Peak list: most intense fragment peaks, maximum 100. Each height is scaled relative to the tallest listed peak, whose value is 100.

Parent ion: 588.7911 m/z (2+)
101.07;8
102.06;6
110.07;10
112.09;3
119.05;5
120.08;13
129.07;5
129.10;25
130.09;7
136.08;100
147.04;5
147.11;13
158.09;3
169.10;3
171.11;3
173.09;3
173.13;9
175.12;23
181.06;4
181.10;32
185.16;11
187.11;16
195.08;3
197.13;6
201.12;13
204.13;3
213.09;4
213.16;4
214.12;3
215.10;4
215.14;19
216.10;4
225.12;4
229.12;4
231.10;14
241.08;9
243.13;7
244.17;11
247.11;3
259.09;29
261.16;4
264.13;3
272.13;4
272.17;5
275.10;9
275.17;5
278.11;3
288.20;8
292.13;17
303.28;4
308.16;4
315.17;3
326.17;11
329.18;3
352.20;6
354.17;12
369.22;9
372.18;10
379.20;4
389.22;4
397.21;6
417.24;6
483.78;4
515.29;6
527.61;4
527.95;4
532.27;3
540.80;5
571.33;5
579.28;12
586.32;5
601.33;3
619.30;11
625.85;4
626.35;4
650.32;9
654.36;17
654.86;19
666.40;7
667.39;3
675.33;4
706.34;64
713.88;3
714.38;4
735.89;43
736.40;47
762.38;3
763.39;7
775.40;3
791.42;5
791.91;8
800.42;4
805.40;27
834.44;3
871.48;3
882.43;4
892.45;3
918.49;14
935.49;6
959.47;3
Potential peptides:
1) EELVSSDELR - confident
Mods: none; Elemental formula: C48H81N13O21; Calculated mass: 1175.5670 Da; Explained intensity: 25%; Protein: Oxidation resistance protein 1 (OXR1, Q8N573); Organism: Homo sapiens; Neutral mass: 1175.568 Da
Annotation: y6 at 706.34 | b2 at 259.09 | y7 at 805.40 | y1 at 175.12 | a2 at 231.10 | y8 at 918.49 | b3-H2O at 354.17 | y5 at 619.30 | b3 at 372.18 | b2-H2O at 241.08 | y2 at 288.20 | a1 at 102.06 | y3 at 417.24 | immonium R-NH3 at 112.09 | y4 at 532.27 | y1-NH3 at 158.09

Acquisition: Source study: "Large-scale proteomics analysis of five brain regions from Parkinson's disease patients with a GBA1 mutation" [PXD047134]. Species sampled: Homo sapiens. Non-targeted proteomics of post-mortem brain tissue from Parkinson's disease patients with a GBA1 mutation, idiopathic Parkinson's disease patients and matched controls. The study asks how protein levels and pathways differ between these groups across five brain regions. Sample details: material: brain tissue; clinical group: idiopathic Parkinson's disease. Protein cleavage by trypsin. The mass spectrometer used was Q Exactive HF, with HCD as the fragmentation method.